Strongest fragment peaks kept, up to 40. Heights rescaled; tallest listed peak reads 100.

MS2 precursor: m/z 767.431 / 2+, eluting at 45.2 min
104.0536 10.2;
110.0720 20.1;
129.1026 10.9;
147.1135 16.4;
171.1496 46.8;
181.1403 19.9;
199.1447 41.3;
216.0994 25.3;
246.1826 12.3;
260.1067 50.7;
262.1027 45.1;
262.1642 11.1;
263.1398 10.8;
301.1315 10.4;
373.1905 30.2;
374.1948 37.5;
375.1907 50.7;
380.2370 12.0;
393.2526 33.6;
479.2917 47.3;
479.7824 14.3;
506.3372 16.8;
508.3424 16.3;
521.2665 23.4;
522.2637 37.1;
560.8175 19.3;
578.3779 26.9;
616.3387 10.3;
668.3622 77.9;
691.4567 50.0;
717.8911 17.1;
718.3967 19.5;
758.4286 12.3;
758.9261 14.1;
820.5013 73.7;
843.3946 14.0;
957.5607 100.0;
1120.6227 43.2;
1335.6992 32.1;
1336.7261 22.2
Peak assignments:
ion	m/z
y1 +R[Label:13C(6)]	181.1403
y3 +QA	380.2370
y5 +VV	578.3779
y6 +L	691.4567
y7 +E	820.5013
y8 +H	957.5607
y8^2	479.2917
y9 +Y	1120.6227
y9^2	560.8175
y11 +SQ	1335.6992
y11^2	668.3622
y12^2 +V	717.8911
b2 +VV	199.1447
b7	843.3946
y10-NH3^2	616.3387
a2	171.1496
precursor-H2O^2	758.4286
precursor-NH3^2	758.9261
SQ internal	216.0994
YH internal	301.1315
imm H	110.0720
y12^2 M+1	718.3967
Peptide call: VVSQYHELVVQAR[Label:13C(6)] - 99%
Chemical formula: C62[13C]6H110N20O20
Calculated mass: 1532.8407 Da
Matched intensity: 62%
Protein: MICOS complex subunit MIC60 (IMMT, Q16891)
Taxon: Homo sapiens
Order not shown by the fragments: S3-Q4, Q11-A12

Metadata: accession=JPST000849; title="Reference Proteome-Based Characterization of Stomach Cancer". The sample was obtained from Homo sapiens. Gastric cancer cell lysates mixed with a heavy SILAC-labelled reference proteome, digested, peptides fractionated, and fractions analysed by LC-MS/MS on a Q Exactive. Conditions of this sample: strain: SNU-16; material: cells; health: stomach cancer; fraction: fraction 6. The sample was digested using trypsin. Data were collected with HCD fragmentation on Q Exactive.